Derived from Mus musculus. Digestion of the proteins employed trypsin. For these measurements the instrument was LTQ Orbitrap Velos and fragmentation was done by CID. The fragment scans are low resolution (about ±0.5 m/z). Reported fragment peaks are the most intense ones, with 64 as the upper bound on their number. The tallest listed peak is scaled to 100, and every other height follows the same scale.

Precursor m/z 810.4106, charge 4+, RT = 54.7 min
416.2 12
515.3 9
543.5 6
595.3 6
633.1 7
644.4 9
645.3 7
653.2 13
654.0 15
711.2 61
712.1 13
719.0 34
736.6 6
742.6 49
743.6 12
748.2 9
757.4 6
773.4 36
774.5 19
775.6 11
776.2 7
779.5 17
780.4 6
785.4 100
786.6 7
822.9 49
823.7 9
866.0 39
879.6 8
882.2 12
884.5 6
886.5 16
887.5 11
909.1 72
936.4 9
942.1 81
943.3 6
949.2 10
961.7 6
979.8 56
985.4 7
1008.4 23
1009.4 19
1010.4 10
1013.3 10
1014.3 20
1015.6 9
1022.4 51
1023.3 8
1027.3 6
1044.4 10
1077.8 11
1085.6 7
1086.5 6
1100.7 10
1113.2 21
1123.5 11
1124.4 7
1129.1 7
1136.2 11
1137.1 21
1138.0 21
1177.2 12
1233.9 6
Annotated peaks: 416.2: y3 +LQR | 515.3: y4 +V | 644.4: y5 +E | 773.4: y6 +E | 886.5: y7 +I | 1085.6: y9 +AQ | 543.5: y9++ | 736.6: y12++ +EEQ | 882.2: y20+++ | 595.3: b3 +(tmt)-HLD | 884.5: b11++ | 949.2: b12++ +E | 1013.3: b13++ +E | 1077.8: b14++ +Q | 719.0: b14+++ | 1113.2: b15++ +A | 742.6: b15+++ | 1177.2: b16++ +Q | 1233.9: b17++ +I | 822.9: b17+++ | 866.0: b18+++ +E | 909.1: b19+++ +E | 942.1: b20+++ +V | 979.8: b21+++ +L | 1022.4: b22+++ +Q | 774.5: y6 isotope | 887.5: y7 isotope
Putative peptide: (tmt)-HLDPNNDEK(tmt)MDEEQAQIEEVLQR - very high, 99%
Modifications: a TMT 6/10/11-plex tag on the N-terminus and a TMT 6/10/11-plex tag on K9 | Calculated monoisotopic mass: 3237.5978 Da | Precursor error: +4.8 ppm | Species: Mus musculus | Stretches of unproven order: H1-D3, P4-D11